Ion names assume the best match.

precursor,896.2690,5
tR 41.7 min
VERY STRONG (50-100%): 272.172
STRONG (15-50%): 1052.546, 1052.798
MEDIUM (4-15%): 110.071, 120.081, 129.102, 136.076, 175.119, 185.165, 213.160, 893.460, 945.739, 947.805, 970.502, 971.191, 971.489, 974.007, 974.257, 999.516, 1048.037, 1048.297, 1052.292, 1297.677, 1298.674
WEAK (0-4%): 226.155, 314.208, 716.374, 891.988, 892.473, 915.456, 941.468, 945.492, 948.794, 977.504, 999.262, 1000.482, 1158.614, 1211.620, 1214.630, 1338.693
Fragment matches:
- 110.071: Imm-H
- 120.081: Imm-F
- 136.076: Imm-Y
- 175.119: y1
- 185.165: a2
- 213.160: b2
- 226.155: int(PK)
- 272.172: y2
- 314.208: b3
- 716.374: b13^2
- 970.502: b26^3
- 1211.620: b22^2
- 1297.677: b35^3
Proposed peptide: LVTPNKNYSITEAVETMKSFPAPKFDPTVTVSFHLTVDPR
Est. probability: 60%
Not ruled out: other [40%]

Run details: Material from Akkermansia muciniphila ATCC BAA-835 was analysed. Conditions of this sample: strain: MucT (ATCC BAA-835); material: cells; medium: basal medium; treatment: vehicle control; time: 21 h. The enzyme used for digestion was trypsin. Spectra were recorded on Orbitrap Exploris 480 using HCD fragmentation.